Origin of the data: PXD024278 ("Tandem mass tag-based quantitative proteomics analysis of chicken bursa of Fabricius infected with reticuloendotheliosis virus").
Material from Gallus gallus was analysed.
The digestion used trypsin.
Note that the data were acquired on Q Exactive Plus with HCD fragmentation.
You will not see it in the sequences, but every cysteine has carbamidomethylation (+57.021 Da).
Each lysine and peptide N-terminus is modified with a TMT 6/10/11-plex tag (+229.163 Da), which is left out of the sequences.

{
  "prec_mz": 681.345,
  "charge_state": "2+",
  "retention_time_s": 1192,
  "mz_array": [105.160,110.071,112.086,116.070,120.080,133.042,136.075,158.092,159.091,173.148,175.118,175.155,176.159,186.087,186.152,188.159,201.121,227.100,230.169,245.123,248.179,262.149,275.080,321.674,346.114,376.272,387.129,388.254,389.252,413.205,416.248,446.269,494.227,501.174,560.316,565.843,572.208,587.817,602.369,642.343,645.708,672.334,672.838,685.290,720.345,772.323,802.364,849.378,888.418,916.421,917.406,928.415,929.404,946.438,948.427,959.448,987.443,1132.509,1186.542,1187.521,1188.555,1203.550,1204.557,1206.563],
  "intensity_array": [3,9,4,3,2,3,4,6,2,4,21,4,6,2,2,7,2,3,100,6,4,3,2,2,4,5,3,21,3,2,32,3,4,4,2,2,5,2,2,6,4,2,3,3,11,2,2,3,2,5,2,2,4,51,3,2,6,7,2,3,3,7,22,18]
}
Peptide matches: {"WPECNALSR": "near certain"}
Modifications: only the fixed ones | Share of listed intensity explained: 69% | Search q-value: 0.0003 | Observed mass: 1360.675 Da | Order not shown by the fragments: none
Matched peaks:
mz,ion
175.118,y1
262.149,y2
446.269,y4
560.316,y5
720.345,y6
849.378,y7
946.438,y8
416.248,b1
642.343,b3
802.364,b4
916.421,b5
987.443,b6
158.092,y1-NH3
245.123,y2-NH3
928.415,y8-H2O
929.404,y8-NH3
388.254,a1
888.418,a5
672.334,p-H2O++
672.838,p-NH3++
186.087,internal NA
201.121,internal LS
227.100,internal PE
275.080,internal CN
346.114,internal CNA
387.129,internal PEC
501.174,internal PECN
572.208,internal PECNA
685.290,internal PECNAL
112.086,imm. R-NH3
133.042,imm. C(cam)
159.091,imm. W
230.169,cleaved tag